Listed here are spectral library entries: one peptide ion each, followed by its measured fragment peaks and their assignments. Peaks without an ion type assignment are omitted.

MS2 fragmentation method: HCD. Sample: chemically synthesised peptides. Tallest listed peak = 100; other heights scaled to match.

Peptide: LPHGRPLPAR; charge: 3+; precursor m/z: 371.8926
110.071 14 Imm-H
112.087 2 Imm-R-NH3
158.093 2 y1-NH3
172.107 1 y3²⁺
175.119 18 y1
183.149 4 a2
195.088 2 int. HG
207.124 3 int. PH-CO
211.144 4 b2
214.130 3 int. GR
235.119 9 int. PH
246.156 1 y2
277.176 2 y5²⁺
281.167 2 b5²⁺
301.847 51 y8³⁺
326.181 5 y3-NH3
329.693 3 b6²⁺
334.199 15 y9³⁺
343.208 13 y3
351.186 3 int. HGR
355.229 1 y6²⁺
383.738 47 y7²⁺
443.754 20 y8-NH3²⁺
448.241 1 int. PHGR
452.267 100 y8²⁺
456.293 1 y4
492.283 4 y9-NH3²⁺
500.794 40 y9²⁺
544.300 1 b5-NH3
553.346 22 y5
561.324 2 b5
692.424 1 y6-NH3
749.441 8 y7-NH3
Assignment confidence: 99%

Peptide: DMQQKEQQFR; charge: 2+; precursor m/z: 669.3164
101.070 9 Imm-Q
175.118 14 y1
219.080 23 a2
247.073 12 b2
257.124 9 int. QQ
257.161 4 int. QK
260.108 4 int. MQ
322.185 12 y2
375.133 25 b3
418.227 4 y6²⁺
450.245 12 y3
473.743 9 y7-NH3²⁺
482.255 4 y7²⁺
503.189 10 b4
537.280 35 y8-H2O²⁺
537.772 49 y8-NH3²⁺
546.280 25 y8²⁺
578.304 31 y4
603.299 4 y9-NH3²⁺
611.803 83 y9²⁺
660.314 30 parent-H2O²⁺
660.804 100 parent-NH3²⁺
707.346 57 y5
742.322 5 b6-H2O
760.328 8 b6
835.442 51 y6
945.500 5 y7-H2O
946.477 8 y7-NH3
963.505 43 y7
1091.563 7 y8
Assignment confidence: 99%

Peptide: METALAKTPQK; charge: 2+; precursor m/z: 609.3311
104.052 32 Imm-M
129.102 75 y1-H2O
130.086 26 y1-NH3
147.113 40 y1
173.091 17 int. TA
200.139 11 int. AK
226.117 14 int. PQ
233.095 73 a2
258.147 14 y2-NH3
261.090 74 b2
344.127 25 b3-H2O
362.138 45 b3
372.226 84 y3
393.246 14 y7²⁺
415.163 31 b4-H2O
428.765 14 y8²⁺
433.173 16 b4
455.263 13 y4-H2O
470.783 11 y9-NH3²⁺
473.277 37 y4
479.288 53 y9²⁺
543.813 13 y10²⁺
546.259 12 b5
600.318 26 parent-H2O²⁺
601.365 39 y5
654.385 11 y6-H2O
672.406 100 y6
785.491 88 y7
846.438 26 b8
856.530 49 y8
957.572 76 y9
1071.542 10 b10
1086.619 10 y10
Assignment confidence: 99%